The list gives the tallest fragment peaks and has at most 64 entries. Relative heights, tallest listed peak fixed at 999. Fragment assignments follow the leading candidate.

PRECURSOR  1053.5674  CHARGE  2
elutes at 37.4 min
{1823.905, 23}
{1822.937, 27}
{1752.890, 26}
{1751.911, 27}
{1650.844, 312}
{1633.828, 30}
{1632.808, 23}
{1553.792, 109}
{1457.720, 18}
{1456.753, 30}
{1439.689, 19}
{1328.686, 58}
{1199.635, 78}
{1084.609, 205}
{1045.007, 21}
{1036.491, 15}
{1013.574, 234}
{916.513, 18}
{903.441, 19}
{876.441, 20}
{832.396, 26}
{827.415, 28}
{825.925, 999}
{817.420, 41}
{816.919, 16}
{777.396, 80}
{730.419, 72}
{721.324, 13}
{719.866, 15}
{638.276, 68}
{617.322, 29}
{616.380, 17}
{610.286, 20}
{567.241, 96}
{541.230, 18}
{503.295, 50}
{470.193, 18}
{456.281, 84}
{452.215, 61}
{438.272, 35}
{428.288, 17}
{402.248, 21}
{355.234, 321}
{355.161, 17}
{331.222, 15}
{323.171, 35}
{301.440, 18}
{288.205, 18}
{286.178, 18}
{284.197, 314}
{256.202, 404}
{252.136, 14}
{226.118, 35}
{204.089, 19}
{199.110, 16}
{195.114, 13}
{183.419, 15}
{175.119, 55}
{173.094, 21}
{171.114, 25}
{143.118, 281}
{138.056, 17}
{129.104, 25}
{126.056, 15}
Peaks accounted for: 143.12 (a1); 171.11 (b1); 175.12 (y1); 195.11 (internal-PP); 226.12 (internal-PQ); 256.20 (a2); 284.20 (b2); 286.18 (internal-LAT); 288.21 (y2); 323.17 (internal-PPQ); 355.16 (internal-PQE); 355.23 (b3); 402.25 (y3); 428.29 (a4); 438.27 (b4-H2O); 452.22 (internal-PPQE); 456.28 (b4); 503.30 (y4); 567.24 (internal-PPQED); 616.38 (y5); 638.28 (internal-PPQEDA); 719.87 (y13-H2O++); 730.42 (y6); 777.40 (y14++); 816.92 (y15-H2O++); 817.42 (y15-NH3++); 825.93 (y15++); 876.44 (y16++); 903.44 (y17-NH3++); 916.51 (y8); 1013.57 (y9); 1084.61 (y10); 1199.64 (y11); 1328.69 (y12); 1456.75 (y13); 1553.79 (y14); 1633.83 (y15-NH3); 1650.84 (y15); 1751.91 (y16); 1822.94 (y17)
Top candidate: [+57.0215]-ILATPPQEDAPSVNITNIR (0.85)
Modified residues: carbamidomethylation on the N-terminus; Calculated mass: 2105.1117 Da; Mass error: +4.1 ppm; Share of listed intensity explained: 90%; Bond coverage: 17 of 18; Protein: Transketolase (TKT, A0A9L0SW60); Protein positions: 284-302; Organism: Equus caballus; Order not shown by the fragments: S12-V13

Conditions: The sample comes from Equus caballus. Experimental condition: material: embryo (conceptus). The digestion used trypsin. Data were collected with HCD fragmentation on Q Exactive HF.